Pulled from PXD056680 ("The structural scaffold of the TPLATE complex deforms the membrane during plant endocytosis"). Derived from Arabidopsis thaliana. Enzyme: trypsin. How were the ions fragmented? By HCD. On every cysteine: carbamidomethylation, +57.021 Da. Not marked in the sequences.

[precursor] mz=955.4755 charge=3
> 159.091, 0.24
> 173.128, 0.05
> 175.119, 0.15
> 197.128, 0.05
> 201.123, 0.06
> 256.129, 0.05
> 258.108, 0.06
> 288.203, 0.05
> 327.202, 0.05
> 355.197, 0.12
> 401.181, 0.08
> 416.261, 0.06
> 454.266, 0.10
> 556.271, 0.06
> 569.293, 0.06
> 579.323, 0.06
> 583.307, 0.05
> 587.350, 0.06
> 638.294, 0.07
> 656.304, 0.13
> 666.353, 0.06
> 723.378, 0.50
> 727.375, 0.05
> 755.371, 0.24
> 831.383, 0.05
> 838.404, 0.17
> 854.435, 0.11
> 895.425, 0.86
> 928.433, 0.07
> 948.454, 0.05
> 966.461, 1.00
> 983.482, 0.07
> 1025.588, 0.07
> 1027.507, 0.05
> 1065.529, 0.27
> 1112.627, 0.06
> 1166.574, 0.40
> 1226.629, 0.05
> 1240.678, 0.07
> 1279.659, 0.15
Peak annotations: none
Putative IDs: unidentified
Precursor neutral mass: 2863.405 Da